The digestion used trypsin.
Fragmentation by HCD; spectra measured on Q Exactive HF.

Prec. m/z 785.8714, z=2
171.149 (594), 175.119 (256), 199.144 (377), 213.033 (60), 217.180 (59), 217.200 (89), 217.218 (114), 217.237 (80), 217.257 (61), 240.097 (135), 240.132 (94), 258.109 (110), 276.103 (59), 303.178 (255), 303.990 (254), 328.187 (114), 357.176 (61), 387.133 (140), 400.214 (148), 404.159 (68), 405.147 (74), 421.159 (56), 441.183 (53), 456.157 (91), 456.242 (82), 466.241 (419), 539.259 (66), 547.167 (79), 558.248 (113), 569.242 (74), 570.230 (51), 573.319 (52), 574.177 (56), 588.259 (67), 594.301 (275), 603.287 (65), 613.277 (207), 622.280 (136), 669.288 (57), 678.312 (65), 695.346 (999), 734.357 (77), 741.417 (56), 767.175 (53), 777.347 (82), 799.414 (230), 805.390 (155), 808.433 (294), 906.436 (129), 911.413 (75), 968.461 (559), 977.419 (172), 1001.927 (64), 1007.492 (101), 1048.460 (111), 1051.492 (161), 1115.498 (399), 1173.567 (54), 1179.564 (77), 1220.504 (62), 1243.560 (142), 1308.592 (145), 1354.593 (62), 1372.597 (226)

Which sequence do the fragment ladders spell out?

Neutral mass 1569.728 Da (precursor m/z 785.8714, 2+).

y ladder from the C-terminus, baseline water + proton = 19.018:
y1 175.119: +156.101 = R
y2 303.178: +128.059 = Q
y3 466.241: +163.063 = Y
y4 594.301: +128.060 = Q
y5 695.346: +101.045 = T
y6 808.433: +113.087 = L/I
y7 968.461: +160.028 = C(+57.02)
y8 1115.498: +147.037 = M(+15.99)
y9 1243.560: +128.062 = Q
y10 1372.597: +129.037 = E
The last y ion falls 198.14 short of MH+, which corresponds to perhaps V + V

Beginning at a proton (1.007), read the b ions from the N-terminus:
b2 199.144: +198.137 = perhaps V + V
b3 328.187: +129.043 = E
b4 456.242: +128.055 = Q
b5 603.287: +147.045 = M(+15.99)

Sequence with mass gaps: <198.137>EQM(+15.99)C(+57.02)LTQYQR. L = Leu or Ile.

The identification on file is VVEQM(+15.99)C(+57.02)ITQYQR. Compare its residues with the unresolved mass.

VV accounts for the 198.137 gap (calc. 198.137).
Calculated mass 1569.728 Da; observed 1569.728 Da.

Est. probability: 0.99
Annotated peaks: {"695.346": "y5", "171.149": "a2", "968.461": "y7", "466.241": "y3", "1115.498": "y8", "199.144": "b2", "808.433": "y6", "594.301": "y4", "175.119": "y1", "303.178": "y2", "1372.597": "y10", "613.277": "y9-H2O²⁺", "1051.492": "y8-CH4SO", "1308.592": "y10-CH4SO", "1243.560": "y9", "387.133": "internal EQM(+15.99)-H2O", "622.280": "y9²⁺", "240.097": "internal EQ-H2O", "328.187": "b3", "558.248": "y8²⁺", "258.109": "internal EQ", "777.347": "p-NH3²⁺", "456.242": "b4", "1179.564": "y9-CH4SO", "405.147": "internal EQM(+15.99)", "603.287": "b5", "678.312": "y5-NH3", "1354.593": "y10-H2O", "357.176": "internal VEQ", "276.103": "internal QM(+15.99)", "421.159": "internal M(+15.99)C(+57.02)I"}